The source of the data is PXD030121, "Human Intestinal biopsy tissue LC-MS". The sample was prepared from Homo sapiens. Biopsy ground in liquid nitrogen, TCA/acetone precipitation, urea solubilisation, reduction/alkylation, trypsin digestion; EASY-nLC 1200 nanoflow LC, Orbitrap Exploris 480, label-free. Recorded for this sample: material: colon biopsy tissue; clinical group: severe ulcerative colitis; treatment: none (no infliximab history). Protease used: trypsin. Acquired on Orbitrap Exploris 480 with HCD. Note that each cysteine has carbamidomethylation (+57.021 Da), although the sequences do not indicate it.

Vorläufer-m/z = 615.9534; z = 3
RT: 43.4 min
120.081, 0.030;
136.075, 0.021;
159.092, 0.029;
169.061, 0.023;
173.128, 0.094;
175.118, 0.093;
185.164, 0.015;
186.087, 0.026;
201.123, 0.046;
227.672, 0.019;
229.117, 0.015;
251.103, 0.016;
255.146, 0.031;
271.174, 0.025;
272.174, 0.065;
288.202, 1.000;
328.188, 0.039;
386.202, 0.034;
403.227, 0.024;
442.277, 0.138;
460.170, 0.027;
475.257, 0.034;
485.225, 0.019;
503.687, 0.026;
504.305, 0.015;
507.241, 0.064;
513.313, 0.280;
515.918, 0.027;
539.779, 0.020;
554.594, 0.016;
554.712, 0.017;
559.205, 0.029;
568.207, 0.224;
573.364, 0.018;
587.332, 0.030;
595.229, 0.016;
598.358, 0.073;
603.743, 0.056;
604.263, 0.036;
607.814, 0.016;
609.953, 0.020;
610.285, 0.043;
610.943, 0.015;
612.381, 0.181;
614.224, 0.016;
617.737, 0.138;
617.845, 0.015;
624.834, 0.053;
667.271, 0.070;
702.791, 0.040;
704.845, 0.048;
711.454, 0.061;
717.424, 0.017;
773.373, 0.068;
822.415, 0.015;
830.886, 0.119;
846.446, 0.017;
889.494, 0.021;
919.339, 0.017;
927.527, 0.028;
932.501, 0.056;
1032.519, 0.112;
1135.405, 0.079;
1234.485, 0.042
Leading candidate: GQDHCGIESEVVAGIPR and a sodium ion in place of a proton (+21.982 Da), position not fixed by the fragments
Match confidence: probable, 90%
Source protein: Cathepsin B (CTSB, P07858) | Protein positions: 315-331 | Species: Homo sapiens | Measured neutral mass: 1844.838 Da
Explained peaks:
120.081, 0.030 unassigned;
136.075, 0.021 unassigned;
159.092, 0.029 unassigned;
169.061, 0.023 b(2)-NH3;
173.128, 0.094 unassigned;
175.118, 0.093 y(1);
185.164, 0.015 unassigned;
186.087, 0.026 b(2);
201.123, 0.046 internal EV-CO;
227.672, 0.019 unassigned;
229.117, 0.015 internal EV;
251.103, 0.016 unassigned;
255.146, 0.031 y(2)-NH3;
271.174, 0.025 unassigned;
272.174, 0.065 y(2);
288.202, 1.000 unassigned;
328.188, 0.039 internal EVV;
386.202, 0.034 unassigned;
403.227, 0.024 unassigned;
442.277, 0.138 y(4);
460.170, 0.027 b(8)++;
475.257, 0.034 unassigned;
485.225, 0.019 unassigned;
503.687, 0.026 b(9)++;
504.305, 0.015 unassigned;
507.241, 0.064 unassigned;
513.313, 0.280 y(5);
515.918, 0.027 y(14)+++;
539.779, 0.020 y(10)++;
554.594, 0.016 unassigned;
554.712, 0.017 unassigned;
559.205, 0.029 b(10)-H2O++;
568.207, 0.224 b(10)++;
573.364, 0.018 unassigned;
587.332, 0.030 unassigned;
595.229, 0.016 unassigned;
598.358, 0.073 unassigned;
603.743, 0.056 unassigned;
604.263, 0.036 unassigned;
607.814, 0.016 unassigned;
609.953, 0.020 precursor-H2O+++;
610.285, 0.043 precursor-NH3+++;
610.943, 0.015 unassigned;
612.381, 0.181 y(6);
614.224, 0.016 unassigned;
617.737, 0.138 b(11)++;
617.845, 0.015 unassigned;
624.834, 0.053 y(12)++;
667.271, 0.070 b(12)++;
702.791, 0.040 b(13)++;
704.845, 0.048 y(13)++;
711.454, 0.061 y(7);
717.424, 0.017 unassigned;
773.373, 0.068 y(14)++;
822.415, 0.015 unassigned;
830.886, 0.119 y(15)++;
846.446, 0.017 unassigned;
889.494, 0.021 unassigned;
919.339, 0.017 b(8);
927.527, 0.028 y(9);
932.501, 0.056 unassigned;
1032.519, 0.112 unassigned;
1135.405, 0.079 b(10);
1234.485, 0.042 b(11)